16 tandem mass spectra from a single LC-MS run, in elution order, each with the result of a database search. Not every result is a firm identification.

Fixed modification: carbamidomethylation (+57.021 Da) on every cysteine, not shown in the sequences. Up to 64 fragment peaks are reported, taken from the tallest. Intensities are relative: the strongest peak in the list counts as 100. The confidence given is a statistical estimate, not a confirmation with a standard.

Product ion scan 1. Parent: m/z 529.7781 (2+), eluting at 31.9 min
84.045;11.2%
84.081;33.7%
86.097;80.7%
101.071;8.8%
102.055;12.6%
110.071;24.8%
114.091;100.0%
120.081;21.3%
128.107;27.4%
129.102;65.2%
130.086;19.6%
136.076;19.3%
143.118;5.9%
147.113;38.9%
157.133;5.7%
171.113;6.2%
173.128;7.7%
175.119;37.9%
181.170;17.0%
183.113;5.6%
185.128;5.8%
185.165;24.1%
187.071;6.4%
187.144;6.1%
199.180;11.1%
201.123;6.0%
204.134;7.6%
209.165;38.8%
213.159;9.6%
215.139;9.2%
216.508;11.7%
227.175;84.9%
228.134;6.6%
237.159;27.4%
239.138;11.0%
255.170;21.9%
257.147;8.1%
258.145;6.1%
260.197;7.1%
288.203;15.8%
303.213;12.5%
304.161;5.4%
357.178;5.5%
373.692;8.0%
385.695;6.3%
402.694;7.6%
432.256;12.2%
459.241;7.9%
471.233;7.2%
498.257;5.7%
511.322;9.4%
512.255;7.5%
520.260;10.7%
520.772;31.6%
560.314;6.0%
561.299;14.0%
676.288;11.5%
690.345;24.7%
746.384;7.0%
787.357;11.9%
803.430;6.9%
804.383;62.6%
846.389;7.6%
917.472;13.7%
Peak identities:
mz,ion
84.045,E-H2O immonium
84.081,K-NH3 immonium
86.097,L/I immonium
102.055,E immonium
114.091,a1
129.102,y1-H2O
130.086,y1-NH3
147.113,y1
227.175,a2
228.134,int LN
237.159,b2-H2O
255.170,b2
303.213,y2
357.178,int LNE
402.694,y6++
432.256,y3
459.241,y7++
498.257,b4
520.772,prec-H2O++
561.299,y4
690.345,y5
787.357,y6-NH3
804.383,y6
917.472,y7
ID: (ac)-VLNEEERK
Reliability: fairly confident

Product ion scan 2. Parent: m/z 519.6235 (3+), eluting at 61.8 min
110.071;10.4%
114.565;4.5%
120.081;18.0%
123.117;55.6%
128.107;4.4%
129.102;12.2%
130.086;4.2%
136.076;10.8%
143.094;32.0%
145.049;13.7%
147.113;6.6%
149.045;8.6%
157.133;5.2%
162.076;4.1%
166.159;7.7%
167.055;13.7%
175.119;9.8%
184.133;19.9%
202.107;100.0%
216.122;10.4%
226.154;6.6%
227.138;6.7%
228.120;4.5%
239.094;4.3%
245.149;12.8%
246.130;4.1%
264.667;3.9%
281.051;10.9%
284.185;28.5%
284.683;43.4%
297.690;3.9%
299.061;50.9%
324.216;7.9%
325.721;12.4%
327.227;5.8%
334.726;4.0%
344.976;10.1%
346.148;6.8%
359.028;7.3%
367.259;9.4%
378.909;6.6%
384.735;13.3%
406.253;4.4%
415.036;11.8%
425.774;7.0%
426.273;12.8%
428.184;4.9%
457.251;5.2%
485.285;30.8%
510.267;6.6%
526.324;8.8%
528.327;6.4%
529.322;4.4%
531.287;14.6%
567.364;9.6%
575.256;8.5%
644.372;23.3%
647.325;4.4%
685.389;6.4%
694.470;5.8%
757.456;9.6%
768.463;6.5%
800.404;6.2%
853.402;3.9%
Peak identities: nothing assigned
ID: unidentified

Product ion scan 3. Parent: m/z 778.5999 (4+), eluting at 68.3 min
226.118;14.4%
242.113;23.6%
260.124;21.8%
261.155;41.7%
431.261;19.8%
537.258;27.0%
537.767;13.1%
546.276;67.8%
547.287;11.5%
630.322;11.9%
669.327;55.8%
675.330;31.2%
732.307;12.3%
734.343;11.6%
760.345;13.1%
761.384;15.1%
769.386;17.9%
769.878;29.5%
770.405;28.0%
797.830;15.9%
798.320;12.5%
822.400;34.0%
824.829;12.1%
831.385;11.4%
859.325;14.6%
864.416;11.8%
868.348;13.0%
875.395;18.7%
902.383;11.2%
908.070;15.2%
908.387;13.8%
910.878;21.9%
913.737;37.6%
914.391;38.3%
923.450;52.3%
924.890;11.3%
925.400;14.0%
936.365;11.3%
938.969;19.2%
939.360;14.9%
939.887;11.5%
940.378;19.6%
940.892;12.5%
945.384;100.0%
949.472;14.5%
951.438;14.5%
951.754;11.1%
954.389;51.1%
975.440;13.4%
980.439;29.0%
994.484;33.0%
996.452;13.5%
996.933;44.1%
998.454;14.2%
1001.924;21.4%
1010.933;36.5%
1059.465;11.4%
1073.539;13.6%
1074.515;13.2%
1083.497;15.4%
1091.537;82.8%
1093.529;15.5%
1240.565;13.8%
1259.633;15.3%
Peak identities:
mz,ion
242.113,b3-H2O
260.124,b3
261.155,y2
431.261,y4
546.276,y10++
675.330,y6
822.400,y7
875.395,y24+++
910.878,b17++
913.737,y25+++
923.450,y8
945.384,b18-H2O++
951.438,y26+++
954.389,b18++
980.439,y27+++
994.484,y9
1001.924,b19-H2O++
1010.933,b19++
1059.465,b20++
1073.539,y10-H2O
1074.515,y10-NH3
1083.497,y20++
1091.537,y10
ID: TASIDSNQEPYAHAAPESIPATFEDAVNK, carrying a calcium ion in place of two protons (+37.947 Da) at an undetermined site
Reliability: fairly confident

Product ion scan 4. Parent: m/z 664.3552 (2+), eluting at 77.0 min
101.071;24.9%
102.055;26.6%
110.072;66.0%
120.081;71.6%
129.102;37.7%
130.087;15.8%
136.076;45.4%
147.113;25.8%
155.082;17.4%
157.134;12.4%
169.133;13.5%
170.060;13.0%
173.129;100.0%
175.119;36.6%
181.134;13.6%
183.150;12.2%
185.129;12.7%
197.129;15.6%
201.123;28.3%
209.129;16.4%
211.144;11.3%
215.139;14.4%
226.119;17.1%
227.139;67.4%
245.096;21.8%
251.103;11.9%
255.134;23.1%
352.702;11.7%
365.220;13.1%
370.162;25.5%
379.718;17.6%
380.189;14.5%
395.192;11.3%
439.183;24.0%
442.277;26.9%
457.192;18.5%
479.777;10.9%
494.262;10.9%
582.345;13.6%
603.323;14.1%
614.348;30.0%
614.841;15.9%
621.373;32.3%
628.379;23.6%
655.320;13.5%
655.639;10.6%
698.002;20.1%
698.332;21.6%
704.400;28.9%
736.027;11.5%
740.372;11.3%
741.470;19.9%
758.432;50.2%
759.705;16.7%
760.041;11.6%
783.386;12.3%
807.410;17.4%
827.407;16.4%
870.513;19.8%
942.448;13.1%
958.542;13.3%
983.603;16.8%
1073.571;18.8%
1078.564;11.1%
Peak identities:
mz,ion
110.072,H immonium
120.081,F immonium
175.119,y1
227.139,a2
255.134,b2
370.162,b3
379.718,y6++
439.183,b4-H2O
457.192,b4
479.777,y8++
621.373,y5
758.432,y6
958.542,y8
1073.571,y9
ID: (+26)-DLDSLHSFVLR
Reliability: leaning

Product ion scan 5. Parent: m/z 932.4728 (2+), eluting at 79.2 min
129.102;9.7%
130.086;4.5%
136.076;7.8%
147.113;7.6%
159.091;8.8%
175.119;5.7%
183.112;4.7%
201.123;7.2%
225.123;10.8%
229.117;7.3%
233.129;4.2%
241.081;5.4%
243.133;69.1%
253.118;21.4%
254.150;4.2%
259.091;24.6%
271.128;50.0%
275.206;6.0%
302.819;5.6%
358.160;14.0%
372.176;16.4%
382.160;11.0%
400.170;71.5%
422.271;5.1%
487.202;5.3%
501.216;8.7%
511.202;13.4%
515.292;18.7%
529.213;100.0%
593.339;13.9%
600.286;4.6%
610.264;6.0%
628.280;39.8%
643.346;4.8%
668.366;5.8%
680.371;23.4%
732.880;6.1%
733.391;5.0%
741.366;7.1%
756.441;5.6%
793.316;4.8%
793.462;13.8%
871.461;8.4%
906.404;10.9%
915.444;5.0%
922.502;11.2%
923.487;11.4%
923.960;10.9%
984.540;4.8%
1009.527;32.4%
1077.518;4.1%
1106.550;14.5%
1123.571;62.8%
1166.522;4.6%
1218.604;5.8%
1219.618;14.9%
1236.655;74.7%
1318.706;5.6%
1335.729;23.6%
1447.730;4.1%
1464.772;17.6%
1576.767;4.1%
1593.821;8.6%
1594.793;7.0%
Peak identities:
mz,ion
129.102,y1-H2O
130.086,y1-NH3
147.113,y1
183.112,int LS-H2O
201.123,int LS
229.117,int EV
241.081,int EE-H2O
243.133,a2
253.118,b2-H2O
259.091,int EE
271.128,b2
275.206,y2
358.160,int EEV
372.176,a3
382.160,b3-H2O
400.170,b3
422.271,y3
501.216,a4
511.202,b4-H2O
529.213,b4
593.339,y5
600.286,a5
610.264,b5-H2O
628.280,b5
668.366,y12++
680.371,y6
732.880,y13++
741.366,b6
793.462,y7
922.502,y8
923.960,prec-NH3++
1009.527,y9
1106.550,y10-NH3
1123.571,y10
1219.618,y11-NH3
1236.655,y11
1318.706,y12-NH3
1335.729,y12
1447.730,y13-NH3
1464.772,y13
1576.767,y14-NH3
1593.821,y14
ID: (ac)-DLEEVLNSELSGNFKK
Reliability: leaning

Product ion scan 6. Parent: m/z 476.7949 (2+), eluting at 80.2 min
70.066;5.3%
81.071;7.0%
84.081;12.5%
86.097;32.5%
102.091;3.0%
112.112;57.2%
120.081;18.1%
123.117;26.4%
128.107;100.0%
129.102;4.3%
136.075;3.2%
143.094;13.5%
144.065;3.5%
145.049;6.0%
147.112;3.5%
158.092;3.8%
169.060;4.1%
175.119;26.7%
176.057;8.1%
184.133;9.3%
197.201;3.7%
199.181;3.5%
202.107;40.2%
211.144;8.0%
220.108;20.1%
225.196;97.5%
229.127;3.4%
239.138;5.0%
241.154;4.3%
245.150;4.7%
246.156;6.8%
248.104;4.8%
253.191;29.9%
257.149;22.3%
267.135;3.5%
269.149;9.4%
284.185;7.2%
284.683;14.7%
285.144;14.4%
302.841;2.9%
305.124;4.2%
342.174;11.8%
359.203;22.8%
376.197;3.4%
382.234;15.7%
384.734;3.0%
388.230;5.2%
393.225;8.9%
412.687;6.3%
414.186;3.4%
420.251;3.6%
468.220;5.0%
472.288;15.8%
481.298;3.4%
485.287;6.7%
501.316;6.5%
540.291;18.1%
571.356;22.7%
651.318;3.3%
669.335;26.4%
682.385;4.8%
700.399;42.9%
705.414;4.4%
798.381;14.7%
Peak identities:
mz,ion
70.066,P immonium
86.097,L/I immonium
112.112,a1
158.092,y1-NH3
175.119,y1
211.144,int IP
225.196,a2
253.191,b2
342.174,y3-NH3
359.203,y3
382.234,b3
472.288,y4
481.298,b4
571.356,y5
682.385,y6-H2O
700.399,y6
ID: (+26)-LLEVIPSR
Reliability: leaning

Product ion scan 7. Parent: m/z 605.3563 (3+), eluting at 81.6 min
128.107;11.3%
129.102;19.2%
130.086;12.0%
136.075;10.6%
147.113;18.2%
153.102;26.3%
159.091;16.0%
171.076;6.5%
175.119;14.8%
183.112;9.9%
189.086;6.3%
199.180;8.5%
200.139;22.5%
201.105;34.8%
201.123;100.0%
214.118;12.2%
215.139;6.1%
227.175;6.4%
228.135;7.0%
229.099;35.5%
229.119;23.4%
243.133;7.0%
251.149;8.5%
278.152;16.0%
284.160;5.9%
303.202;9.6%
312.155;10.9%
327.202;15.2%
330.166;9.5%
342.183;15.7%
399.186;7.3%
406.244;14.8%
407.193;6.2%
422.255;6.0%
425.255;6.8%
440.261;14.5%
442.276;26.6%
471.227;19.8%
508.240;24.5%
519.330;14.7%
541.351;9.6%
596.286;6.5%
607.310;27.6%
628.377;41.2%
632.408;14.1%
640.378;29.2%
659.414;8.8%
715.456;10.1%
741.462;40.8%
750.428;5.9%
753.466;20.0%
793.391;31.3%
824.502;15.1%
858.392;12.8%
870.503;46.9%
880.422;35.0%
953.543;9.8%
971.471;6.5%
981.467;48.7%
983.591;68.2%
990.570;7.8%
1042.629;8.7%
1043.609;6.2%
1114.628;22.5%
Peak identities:
mz,ion
128.107,a1
129.102,y1-H2O
130.086,y1-NH3
147.113,y1
303.202,y3
406.244,b3
422.255,b7-H2O++
440.261,y4
519.330,b4
632.408,b5
640.378,y6
715.456,b6-H2O
753.466,y7
824.502,y8
953.543,y9
990.570,b8
ID: (ac)-ILHLLTQEALSIHGVK
Reliability: tentative

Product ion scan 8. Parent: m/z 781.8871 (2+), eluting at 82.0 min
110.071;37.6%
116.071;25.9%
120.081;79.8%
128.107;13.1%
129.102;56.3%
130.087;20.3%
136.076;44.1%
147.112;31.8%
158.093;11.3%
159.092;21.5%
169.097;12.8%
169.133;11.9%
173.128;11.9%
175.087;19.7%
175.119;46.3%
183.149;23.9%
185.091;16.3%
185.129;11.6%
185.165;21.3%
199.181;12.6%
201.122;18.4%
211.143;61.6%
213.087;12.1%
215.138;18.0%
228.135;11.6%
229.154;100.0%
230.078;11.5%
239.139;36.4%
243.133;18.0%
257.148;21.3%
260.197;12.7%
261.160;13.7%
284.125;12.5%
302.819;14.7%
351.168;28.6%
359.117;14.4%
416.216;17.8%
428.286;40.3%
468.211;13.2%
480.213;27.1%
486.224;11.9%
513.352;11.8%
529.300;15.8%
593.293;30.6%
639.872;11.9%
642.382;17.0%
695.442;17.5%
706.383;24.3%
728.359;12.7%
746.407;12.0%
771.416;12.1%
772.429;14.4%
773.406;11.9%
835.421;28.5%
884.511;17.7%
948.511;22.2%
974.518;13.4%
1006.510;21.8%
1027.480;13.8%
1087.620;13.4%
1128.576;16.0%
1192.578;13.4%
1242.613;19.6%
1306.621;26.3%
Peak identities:
mz,ion
116.071,a1
129.102,y1-H2O
130.087,y1-NH3
147.112,y1
229.154,a2
239.139,b2-H2O
257.148,b2
351.168,y3
359.117,int NDE
416.216,y4-CH4SO
468.211,b4-H2O
480.213,y4
486.224,b4
529.300,y5-CH4SO
593.293,y5
642.382,y6-CH4SO
706.383,y6
728.359,b6
835.421,y7
884.511,y8-CH4SO
948.511,y8
1128.576,y10-CH4SO
1192.578,y10
1306.621,y11
ID: (ac)-TLNDELEIIEGM(ox)K
Reliability: fairly confident

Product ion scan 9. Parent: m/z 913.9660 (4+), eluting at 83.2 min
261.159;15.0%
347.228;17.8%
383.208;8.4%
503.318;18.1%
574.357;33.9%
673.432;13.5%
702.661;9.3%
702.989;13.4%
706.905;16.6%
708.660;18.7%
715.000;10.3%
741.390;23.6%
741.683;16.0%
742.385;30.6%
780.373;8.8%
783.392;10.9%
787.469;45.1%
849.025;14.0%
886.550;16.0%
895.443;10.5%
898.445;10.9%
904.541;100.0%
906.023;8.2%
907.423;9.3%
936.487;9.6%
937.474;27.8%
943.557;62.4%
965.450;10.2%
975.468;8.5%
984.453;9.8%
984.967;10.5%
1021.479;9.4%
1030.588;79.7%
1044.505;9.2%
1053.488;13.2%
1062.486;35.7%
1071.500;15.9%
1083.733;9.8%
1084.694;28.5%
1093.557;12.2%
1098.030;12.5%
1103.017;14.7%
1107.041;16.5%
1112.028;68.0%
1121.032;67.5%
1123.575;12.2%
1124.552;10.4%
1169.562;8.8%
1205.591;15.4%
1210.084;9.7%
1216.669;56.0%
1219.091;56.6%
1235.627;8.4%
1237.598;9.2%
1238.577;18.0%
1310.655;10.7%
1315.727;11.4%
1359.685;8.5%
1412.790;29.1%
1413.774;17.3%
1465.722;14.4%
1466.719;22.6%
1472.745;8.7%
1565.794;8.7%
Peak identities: nothing assigned
ID: no peptide assigned

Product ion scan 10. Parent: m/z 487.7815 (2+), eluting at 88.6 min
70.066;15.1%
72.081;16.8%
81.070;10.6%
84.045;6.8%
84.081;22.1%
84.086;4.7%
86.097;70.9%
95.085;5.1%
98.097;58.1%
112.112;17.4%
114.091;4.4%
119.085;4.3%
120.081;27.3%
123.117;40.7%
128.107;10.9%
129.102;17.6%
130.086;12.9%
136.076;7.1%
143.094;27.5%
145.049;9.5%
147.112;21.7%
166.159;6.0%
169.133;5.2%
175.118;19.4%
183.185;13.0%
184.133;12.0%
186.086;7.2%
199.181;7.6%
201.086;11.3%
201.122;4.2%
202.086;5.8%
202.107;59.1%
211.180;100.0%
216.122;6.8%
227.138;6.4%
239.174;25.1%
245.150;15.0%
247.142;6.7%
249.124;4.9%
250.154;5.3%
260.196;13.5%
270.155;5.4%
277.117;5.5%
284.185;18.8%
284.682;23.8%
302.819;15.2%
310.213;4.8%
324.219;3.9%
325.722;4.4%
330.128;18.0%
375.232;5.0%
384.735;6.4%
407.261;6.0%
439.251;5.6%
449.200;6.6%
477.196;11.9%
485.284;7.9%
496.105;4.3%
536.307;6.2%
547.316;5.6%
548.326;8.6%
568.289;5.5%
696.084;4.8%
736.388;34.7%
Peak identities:
mz,ion
72.081,V immonium
84.045,E-H2O immonium
84.081,K-NH3 immonium
86.097,L/I immonium
112.112,a1
120.081,F immonium
129.102,y1-H2O
130.086,y1-NH3
147.112,y1
211.180,a2
239.174,b2
260.196,y2
310.213,b3
330.128,int AEE
407.261,y3
439.251,b4
477.196,int AEEF
536.307,y4
568.289,b5
736.388,y6
ID: (+26)-IVAEEFLK
Reliability: fairly confident

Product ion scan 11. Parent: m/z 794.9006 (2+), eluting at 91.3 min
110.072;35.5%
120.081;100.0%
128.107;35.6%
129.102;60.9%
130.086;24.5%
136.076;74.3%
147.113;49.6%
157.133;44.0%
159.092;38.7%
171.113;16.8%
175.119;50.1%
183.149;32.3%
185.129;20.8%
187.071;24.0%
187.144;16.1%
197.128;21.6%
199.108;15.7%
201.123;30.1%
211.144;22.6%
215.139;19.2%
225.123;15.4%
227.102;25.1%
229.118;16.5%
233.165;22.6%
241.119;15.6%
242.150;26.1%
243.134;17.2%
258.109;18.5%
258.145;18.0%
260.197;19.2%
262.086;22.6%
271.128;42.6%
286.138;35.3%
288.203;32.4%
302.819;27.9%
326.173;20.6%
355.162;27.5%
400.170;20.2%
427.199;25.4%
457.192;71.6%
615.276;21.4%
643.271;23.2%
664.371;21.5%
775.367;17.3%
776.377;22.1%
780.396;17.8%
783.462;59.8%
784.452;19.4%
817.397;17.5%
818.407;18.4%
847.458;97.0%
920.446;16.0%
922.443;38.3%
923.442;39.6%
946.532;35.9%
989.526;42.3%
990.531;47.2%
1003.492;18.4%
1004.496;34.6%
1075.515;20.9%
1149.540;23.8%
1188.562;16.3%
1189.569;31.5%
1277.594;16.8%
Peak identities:
mz,ion
128.107,a1
129.102,y1-H2O
130.086,y1-NH3
147.113,y1
159.092,W immonium
243.134,a2
260.197,y2
271.128,b2
400.170,b3
457.192,b4
615.276,a5
643.271,b5
783.462,y7-CH4SO
847.458,y7
946.532,y8
ID: (ac)-LDEGWVPLETM(ox)IK
Reliability: leaning

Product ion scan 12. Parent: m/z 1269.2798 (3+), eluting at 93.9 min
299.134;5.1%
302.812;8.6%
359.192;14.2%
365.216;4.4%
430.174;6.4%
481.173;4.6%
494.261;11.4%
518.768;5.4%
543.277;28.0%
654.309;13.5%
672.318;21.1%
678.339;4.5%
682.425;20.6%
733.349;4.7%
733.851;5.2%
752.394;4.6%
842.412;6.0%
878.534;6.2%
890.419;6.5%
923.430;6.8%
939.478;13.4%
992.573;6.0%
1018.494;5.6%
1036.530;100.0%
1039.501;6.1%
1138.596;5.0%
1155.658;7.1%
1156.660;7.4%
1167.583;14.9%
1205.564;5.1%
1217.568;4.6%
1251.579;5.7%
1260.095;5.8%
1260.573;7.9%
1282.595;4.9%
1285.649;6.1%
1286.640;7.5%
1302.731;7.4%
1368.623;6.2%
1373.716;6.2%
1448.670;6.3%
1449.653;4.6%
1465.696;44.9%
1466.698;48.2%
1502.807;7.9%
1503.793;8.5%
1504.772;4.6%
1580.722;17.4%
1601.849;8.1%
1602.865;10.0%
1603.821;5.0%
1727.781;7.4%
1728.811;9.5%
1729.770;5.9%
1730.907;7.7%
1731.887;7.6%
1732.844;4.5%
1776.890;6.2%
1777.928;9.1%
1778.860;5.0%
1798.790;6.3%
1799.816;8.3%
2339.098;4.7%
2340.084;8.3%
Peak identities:
mz,ion
299.134,int PSN
359.192,y3
365.216,int PPGI
430.174,int PSNM
481.173,int M(ox)AFD
494.261,int PPGIE
518.768,y10++
543.277,y5
654.309,y6-H2O
672.318,y6
682.425,b6
733.349,y14++
733.851,y14++ M+1
842.412,y8
878.534,b8
939.478,y9
992.573,b9
1036.530,y10
1155.658,b10
1156.660,b10 M+1
1167.583,y11
1251.579,y23++
1302.731,b11
1368.623,y13
1448.670,y14-NH3
1465.696,y14
1466.698,y14 M+1
1502.807,b13
1580.722,y15
1601.849,b14
1602.865,b14 M+1
1727.781,y16
1730.907,b15
2339.098,b20
2340.084,b20 M+1
ID: LVLNKNPVNYFAEVEQM(ox)AFDPSNMPPGIEPSPDK selected as M+2
Reliability: doubtful
Competing matches: LVLNKNPVNYFAEVEQ(deam)M(ox)AFDPSNMPPGIEPSPDK selected as M+1, doubtful; LVLNKNPVNYFAEVEQM(ox)AFDPSN(deam)MPPGIEPSPDK selected as M+1, doubtful
The extra dalton could be deamidation or an isotope peak.

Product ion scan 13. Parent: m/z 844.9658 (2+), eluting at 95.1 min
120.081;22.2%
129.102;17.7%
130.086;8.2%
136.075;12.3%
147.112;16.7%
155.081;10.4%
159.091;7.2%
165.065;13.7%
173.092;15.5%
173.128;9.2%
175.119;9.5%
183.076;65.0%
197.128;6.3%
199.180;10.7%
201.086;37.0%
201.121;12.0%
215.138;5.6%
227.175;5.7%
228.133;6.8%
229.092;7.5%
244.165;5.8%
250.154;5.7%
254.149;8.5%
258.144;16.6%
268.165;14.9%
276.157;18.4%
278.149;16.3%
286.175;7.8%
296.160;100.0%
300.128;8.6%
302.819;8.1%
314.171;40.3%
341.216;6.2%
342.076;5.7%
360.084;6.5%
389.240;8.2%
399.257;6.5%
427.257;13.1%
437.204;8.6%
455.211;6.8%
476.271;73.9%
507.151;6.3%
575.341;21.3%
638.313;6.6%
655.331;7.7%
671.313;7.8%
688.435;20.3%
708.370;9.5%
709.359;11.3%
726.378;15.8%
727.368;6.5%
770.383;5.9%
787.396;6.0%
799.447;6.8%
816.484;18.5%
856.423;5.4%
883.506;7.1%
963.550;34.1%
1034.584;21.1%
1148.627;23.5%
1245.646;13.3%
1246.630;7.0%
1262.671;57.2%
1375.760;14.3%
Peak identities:
mz,ion
120.081,F immonium
129.102,y1-H2O
130.086,y1-NH3
147.112,y1
173.092,a2
183.076,b2-H2O
199.180,int LI-CO
201.086,b2
227.175,int LI
228.133,int IN
229.092,int NN
258.144,y2-H2O
276.157,y2
286.175,a3
296.160,b3-H2O
300.128,int NNA
314.171,b3
341.216,int LIN
389.240,y3
399.257,a4
427.257,b4
476.271,y4
575.341,y5
638.313,b6-NH3
655.331,b6
708.370,b7-H2O
709.359,b7-NH3
726.378,b7
799.447,y7-NH3
816.484,y7
856.423,b8-NH3
963.550,y8
1034.584,y9
1148.627,y10
1245.646,y11-NH3
1262.671,y11
1375.760,y12
ID: (ac)-ASLINNAFQLVSIEK
Reliability: leaning

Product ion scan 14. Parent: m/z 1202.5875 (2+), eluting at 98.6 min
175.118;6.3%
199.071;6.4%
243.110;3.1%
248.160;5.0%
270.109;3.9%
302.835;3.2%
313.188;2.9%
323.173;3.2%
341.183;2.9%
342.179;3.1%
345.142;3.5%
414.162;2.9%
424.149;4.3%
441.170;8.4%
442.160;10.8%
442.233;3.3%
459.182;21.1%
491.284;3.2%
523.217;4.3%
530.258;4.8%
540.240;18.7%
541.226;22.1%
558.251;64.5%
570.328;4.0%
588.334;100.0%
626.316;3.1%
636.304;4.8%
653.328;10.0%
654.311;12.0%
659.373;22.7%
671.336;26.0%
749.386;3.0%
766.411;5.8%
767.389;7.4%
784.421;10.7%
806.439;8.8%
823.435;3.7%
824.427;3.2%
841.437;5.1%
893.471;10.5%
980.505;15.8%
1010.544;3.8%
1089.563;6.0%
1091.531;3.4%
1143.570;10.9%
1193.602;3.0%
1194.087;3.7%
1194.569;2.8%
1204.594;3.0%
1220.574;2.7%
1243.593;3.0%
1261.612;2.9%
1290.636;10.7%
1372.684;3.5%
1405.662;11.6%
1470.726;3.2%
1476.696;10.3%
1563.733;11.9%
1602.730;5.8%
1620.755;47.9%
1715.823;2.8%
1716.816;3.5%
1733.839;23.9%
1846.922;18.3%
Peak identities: nothing assigned
ID: unidentified

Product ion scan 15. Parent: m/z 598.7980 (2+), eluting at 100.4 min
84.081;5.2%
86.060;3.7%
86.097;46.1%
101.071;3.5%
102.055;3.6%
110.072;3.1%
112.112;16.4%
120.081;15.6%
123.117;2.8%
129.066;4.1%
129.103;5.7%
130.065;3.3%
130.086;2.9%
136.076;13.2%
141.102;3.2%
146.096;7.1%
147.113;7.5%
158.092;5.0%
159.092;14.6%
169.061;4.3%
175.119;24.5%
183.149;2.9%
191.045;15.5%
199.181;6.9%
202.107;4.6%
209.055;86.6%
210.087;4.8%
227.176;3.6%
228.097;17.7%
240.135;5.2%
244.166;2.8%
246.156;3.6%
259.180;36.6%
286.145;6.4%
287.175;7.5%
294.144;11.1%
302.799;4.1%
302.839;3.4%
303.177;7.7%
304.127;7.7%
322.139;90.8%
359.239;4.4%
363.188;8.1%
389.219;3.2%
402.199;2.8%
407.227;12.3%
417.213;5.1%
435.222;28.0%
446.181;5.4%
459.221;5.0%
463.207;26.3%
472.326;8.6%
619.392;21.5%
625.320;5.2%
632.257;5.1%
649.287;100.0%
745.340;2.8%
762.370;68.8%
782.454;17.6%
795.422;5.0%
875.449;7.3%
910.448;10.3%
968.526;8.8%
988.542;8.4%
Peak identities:
mz,ion
86.097,L/I immonium
101.071,Q immonium
158.092,y1-NH3
159.092,W immonium
175.119,y1
191.045,b2-H2O
199.181,int LL-CO
209.055,b2
227.176,int LL
286.145,y2-NH3
294.144,a3
303.177,y2
304.127,b3-H2O
322.139,b3
407.227,a4
417.213,b4-H2O
435.222,b4
446.181,y3-NH3
463.207,y3
632.257,y4-NH3
649.287,y4
745.340,y5-NH3
762.370,y5
875.449,y6
988.542,y7
ID: EGLLLWCQR plus a sodium ion in place of a proton (+21.982 Da), site not determined
Reliability: fairly confident

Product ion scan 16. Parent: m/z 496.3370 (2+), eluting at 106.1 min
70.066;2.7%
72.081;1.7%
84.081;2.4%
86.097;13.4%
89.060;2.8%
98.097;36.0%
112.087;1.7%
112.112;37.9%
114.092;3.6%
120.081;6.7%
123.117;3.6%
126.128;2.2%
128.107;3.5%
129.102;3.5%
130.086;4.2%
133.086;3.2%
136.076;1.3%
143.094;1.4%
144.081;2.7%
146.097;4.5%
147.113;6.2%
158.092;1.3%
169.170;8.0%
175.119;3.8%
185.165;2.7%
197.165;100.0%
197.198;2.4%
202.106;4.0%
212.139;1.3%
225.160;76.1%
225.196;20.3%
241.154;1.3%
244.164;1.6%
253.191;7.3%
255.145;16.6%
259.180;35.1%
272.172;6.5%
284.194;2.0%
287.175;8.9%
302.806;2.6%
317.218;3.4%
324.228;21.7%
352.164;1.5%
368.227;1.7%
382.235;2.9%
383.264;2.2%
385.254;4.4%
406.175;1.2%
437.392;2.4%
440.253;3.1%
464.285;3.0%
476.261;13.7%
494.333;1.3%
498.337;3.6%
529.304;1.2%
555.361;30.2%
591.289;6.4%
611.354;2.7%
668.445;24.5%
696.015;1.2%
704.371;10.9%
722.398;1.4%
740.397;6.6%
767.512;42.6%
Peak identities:
mz,ion
70.066,P immonium
72.081,V immonium
86.097,L/I immonium
98.097,a1
112.087,R-NH3 immonium
158.092,y1-NH3
175.119,y1
197.165,a2
225.160,b2
255.145,y2-NH3
272.172,y2
284.194,int LGL
324.228,b3
368.227,y3-NH3
383.264,int VLGL
385.254,y3
494.333,b5
498.337,y4
555.361,y5
668.445,y6
767.512,y7
ID: (+26)-VVVLGLLPR
Reliability: fairly confident

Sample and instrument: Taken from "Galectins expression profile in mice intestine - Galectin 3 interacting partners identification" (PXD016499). Organism: Mus musculus. Jejunum enterocyte lysates (Triton X-100/NP40); lactose-agarose pull-down with on-bead trypsin/LysC digestion, or Gal3-His Ni-NTA pull-down, SDS-PAGE band, in-gel digestion, StageTip desalting; nanoLC-MS/MS on Q Exactive HF-X or Orbitrap Fusion. Recorded for this sample: strain: C57BL/6; material: jejunum enterocytes. Digestion enzyme: trypsin. Fragmentation method: HCD.